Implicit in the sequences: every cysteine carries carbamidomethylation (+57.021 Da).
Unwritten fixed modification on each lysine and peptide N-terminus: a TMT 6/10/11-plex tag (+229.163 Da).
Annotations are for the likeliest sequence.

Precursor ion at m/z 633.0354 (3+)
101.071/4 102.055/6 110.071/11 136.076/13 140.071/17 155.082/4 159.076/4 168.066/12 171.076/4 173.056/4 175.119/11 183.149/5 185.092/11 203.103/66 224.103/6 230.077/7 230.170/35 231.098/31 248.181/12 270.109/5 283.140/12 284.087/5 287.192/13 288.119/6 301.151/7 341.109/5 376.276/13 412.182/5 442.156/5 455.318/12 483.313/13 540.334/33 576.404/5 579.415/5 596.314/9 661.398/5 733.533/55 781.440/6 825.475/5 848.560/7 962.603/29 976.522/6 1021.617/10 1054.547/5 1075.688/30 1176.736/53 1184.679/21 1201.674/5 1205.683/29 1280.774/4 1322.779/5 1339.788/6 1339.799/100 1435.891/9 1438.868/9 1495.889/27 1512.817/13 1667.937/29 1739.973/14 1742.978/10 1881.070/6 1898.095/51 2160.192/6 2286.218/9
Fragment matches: y1+ (376.276) | y2+ (733.533) | y3+ (848.560) | y4+ (962.603) | y5+ (1075.688) | y6+ (1176.736) | y7+ (1339.799) | y8+ (1438.868) | y9+ (1495.889) | b1+ (287.192) | y7-NH3+ (1322.779) | y7-H2O++ (661.398) | Y immonium (136.076) | tag ion (230.170)
Top candidate: GDGVYTLNDKK
Probability correct: 0.99
Modifications: only the fixed ones
Elemental formula: C76[13C]12H144N17[15N]3O25
Monoisotopic mass: 1896.0925 Da
Precursor mass error: -4.3 ppm
Bonds covered: 10 of 10
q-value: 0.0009
Stretches of unproven order: none

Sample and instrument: The biological source of the sample is Homo sapiens. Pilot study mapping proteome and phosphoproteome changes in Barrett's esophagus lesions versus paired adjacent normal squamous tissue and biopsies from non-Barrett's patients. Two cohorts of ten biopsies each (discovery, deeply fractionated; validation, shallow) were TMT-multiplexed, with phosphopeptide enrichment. Sample conditions: material: esophageal biopsy; multiplexed: Barrett's esophagus, paired adjacent normal and non-Barrett's control biopsies. Proteins were proteolysed with trypsin. What were the spectra measured on? Q Exactive HF-X. Where isotope peaks gave a fragment's charge, it was converted to its singly charged m/z.